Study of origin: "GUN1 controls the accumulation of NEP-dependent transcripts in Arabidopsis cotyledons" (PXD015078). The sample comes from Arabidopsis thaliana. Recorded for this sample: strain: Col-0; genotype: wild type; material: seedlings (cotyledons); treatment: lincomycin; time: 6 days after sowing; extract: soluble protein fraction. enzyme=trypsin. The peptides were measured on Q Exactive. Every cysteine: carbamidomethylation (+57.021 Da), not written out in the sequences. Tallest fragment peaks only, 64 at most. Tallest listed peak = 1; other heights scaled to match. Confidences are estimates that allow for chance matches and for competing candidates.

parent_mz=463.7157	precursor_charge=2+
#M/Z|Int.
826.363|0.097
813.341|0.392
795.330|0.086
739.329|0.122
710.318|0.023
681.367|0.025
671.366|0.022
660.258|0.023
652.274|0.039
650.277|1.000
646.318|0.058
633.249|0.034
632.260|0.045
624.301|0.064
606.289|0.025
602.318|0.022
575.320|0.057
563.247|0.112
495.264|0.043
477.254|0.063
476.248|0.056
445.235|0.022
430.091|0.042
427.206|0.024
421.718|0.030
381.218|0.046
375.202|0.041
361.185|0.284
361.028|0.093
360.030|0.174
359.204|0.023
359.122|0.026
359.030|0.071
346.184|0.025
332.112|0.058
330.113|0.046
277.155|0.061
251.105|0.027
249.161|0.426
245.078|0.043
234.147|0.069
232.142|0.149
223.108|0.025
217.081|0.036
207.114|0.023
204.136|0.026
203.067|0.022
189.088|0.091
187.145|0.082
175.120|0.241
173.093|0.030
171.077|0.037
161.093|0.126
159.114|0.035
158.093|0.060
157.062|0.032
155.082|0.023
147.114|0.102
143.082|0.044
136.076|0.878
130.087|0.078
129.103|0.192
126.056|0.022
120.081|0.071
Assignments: imm. Y (136.076), y1-NH3 (158.093), y1 (175.120), internal SD (203.067), internal DE-CO (217.081), internal YS-CO (223.108), y2 (232.142), internal DE (245.078), a2 (249.161), internal YS (251.105), b2 (277.155), internal SDE (332.112), y3 (361.185), y5 (563.247), y6-NH3 (633.249), y6 (650.277), y7-H2O (795.330), y7 (813.341)
Ranking: {"IYSSDEGR": "99%"}
PTMs: none; Monoisotopic mass: 925.4141 Da; Error: +2.9 ppm; Share of listed intensity explained: 61%; Bond coverage: 6 of 7; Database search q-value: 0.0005; Precursor neutral mass: 925.417 Da